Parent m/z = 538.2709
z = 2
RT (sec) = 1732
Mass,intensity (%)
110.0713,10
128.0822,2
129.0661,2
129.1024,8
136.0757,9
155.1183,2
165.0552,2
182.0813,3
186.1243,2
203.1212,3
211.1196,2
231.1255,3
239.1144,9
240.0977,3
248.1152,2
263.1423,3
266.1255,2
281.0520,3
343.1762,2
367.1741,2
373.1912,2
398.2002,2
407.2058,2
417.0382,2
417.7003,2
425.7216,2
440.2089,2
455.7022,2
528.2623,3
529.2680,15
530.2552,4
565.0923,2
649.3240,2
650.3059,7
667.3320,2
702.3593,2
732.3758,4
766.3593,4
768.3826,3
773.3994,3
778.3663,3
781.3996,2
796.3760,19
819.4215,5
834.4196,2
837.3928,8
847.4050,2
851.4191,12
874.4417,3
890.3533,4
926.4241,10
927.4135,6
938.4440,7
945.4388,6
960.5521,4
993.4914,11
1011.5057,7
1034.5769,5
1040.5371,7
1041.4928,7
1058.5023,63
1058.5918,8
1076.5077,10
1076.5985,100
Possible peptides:
1. QQYKHQML	near certain, 98%
Formula: C47H74N14O13S
Monoisotopic mass: 1074.5280 Da
Matched intensity: 20%
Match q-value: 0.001
From protein: YLP motif-containing protein 1 (YLPM1, P49750)
Species: Homo sapiens
Observed mass: 1074.527 Da
Residues the ladder does not order: Y3-K4, M7-L8
Labelled peaks:
110.07	imm. H
136.08	imm. Y
239.11	b2-H2O
240.10	b2-NH3
263.14	y2
343.18	b5(2+)
373.19	y3-H2O
398.20	b6-H2O(2+)
407.21	b6(2+)
528.26	y4
529.27	p-H2O(2+)
667.33	b5-H2O
796.38	b6-NH3
819.42	y6
927.41	b7-NH3

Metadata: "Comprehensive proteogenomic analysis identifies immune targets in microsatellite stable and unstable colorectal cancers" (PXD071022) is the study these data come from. Sample: Homo sapiens. Sample conditions: material: primary tumor tissue (colon); clinical group: colorectal adenocarcinoma; extract: HLA class I peptides (W6/32 immunoprecipitation). Sample preparation did not include digestion with a protease. These spectra were measured on Orbitrap Ascend.